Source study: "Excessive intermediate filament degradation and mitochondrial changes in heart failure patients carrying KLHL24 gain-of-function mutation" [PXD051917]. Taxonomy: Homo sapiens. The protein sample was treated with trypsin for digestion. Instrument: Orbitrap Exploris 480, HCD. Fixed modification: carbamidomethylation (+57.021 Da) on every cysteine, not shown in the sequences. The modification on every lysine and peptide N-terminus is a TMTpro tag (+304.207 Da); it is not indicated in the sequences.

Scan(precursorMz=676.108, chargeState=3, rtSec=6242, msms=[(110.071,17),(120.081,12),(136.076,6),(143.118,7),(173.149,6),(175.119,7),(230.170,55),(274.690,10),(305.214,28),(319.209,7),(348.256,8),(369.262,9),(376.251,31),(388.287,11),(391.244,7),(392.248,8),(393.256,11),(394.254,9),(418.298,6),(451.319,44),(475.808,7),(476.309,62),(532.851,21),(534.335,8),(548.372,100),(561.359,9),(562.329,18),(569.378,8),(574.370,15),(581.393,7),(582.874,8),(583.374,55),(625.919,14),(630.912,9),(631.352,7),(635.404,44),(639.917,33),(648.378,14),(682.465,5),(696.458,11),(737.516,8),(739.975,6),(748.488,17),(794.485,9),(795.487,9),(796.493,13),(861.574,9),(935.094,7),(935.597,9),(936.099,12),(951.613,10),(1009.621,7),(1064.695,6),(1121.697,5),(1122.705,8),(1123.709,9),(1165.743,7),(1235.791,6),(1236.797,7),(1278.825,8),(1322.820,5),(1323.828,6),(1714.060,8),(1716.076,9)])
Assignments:
y1	451.319
y2	548.372
y2++	274.690
y3	635.404
y4	748.488
y5	861.574
b1	737.516
b1++	369.262
b3	951.613
b3++	476.309
b4	1064.695
b4++	532.851
b5	1165.743
b5++	583.374
b6	1278.825
b6++	639.917
b7++	696.458
b8++	739.975
b5-H2O++	574.370
b6-H2O++	630.912
intact tag	305.214
Assignment: KVDLTLLSPK, high
Elemental formula: C75[13C]21H167N15[15N]6O24; Calculated monoisotopic mass: 2025.3019 Da; Explained intensity: 54%; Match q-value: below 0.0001; Observed mass: 2025.302 Da; Order not shown by the fragments: V2-D3